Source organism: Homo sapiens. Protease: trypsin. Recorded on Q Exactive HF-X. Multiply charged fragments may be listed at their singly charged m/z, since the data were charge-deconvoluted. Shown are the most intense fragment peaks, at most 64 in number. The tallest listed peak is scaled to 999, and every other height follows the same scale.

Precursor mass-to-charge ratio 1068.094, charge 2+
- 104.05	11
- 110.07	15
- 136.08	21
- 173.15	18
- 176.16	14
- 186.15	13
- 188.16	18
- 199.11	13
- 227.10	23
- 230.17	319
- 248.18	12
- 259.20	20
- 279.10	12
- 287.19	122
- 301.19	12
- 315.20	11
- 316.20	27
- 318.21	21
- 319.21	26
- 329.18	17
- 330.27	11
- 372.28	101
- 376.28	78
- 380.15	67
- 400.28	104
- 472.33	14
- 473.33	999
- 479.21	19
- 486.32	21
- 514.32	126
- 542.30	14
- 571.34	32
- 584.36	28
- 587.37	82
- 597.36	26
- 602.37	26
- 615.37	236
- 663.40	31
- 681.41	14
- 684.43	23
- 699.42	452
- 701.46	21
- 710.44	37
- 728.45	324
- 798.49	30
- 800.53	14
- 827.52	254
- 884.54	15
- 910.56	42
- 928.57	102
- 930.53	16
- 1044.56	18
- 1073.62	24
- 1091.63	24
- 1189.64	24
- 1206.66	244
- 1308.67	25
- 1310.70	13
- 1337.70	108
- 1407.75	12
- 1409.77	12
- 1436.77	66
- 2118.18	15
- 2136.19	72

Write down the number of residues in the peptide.
Residue count: 15.

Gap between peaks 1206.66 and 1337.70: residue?
For a gap of 131.04, the match is methionine (M), with residue mass 131.04.

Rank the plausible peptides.
(tmt)-GINTLVTYDMVPEPK(tmt), 99%

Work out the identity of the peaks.
Imm-M (104.05); Imm-Y (136.08); internal PE-CO (199.11); internal PE (227.10); whole tag (230.17); a1 (259.20); internal YD (279.10); b1 (287.19); internal INT (329.18); a2 (372.28); y1 (376.28); internal TYD (380.15); b2 (400.28); y2 (473.33); internal VTYD (479.21); a3 (486.32); b3 (514.32); y3-H2O (584.36); a4 (587.37); b4-H2O (597.36); y3 (602.37); b4 (615.37); y4-H2O (681.41); y4 (699.42); b5-H2O (710.44); b5 (728.45); y5 (798.49); b6 (827.52); b7-H2O (910.56); b7 (928.57); y7 (1044.56); b8-H2O (1073.62); b8 (1091.63); b9-NH3 (1189.64); b9 (1206.66); y9 (1308.67); b10 (1337.70); y10 (1407.75); b11 (1436.77)

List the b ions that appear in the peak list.
b1, b2, b3, b4, b5, b6, b7, b8, b9, b10 and b11.

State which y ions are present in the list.
y1, y2, y3, y4, y5, y7, y9 and y10.